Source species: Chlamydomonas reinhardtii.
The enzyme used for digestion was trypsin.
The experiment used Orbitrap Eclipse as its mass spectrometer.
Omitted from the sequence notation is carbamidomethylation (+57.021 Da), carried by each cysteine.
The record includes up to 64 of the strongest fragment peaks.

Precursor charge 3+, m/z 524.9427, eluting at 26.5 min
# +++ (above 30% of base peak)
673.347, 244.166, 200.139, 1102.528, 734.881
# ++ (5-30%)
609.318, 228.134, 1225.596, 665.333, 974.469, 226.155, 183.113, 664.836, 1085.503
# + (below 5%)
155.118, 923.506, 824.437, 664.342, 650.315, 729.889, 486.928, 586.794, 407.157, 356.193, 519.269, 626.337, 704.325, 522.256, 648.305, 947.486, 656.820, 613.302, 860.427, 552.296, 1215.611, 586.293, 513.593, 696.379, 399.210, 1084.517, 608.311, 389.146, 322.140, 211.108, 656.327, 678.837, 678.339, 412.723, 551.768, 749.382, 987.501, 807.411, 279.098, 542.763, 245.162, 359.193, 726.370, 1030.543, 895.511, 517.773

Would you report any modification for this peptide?
No reportable modification.

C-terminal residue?
K, lysine.

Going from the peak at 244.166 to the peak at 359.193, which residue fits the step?
Measured gap 115.027 versus residue mass 115.027: a match to aspartate (D).

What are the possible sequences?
{"NIQNRPTVQYDPK": "99%"}

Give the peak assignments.
ion	m/z
y11++	673.347
y2	244.166
a2	200.139
y10++	609.318
b2	228.134
b11++	665.333
y2-H2O	226.155
y11-NH3++	664.836
b8	923.506
b7	824.437
y11-H2O++	664.342
y5	650.315
y12++	729.889
y12+++	486.928
int(QYD)	407.157
b3	356.193
prec-NH3+++	519.269
b5	626.337
int(PTVQYD)	704.325
y4	522.256
y8	947.486
b11-NH3++	656.820
y9++	552.296
int(QNR)	399.210
b2-NH3	211.108
b11-H2O++	656.327
b7++	412.723
y6	749.382
b7-NH3	807.411
int(YD)	279.098
y3	359.193
a8	895.511
b9-NH3++	517.773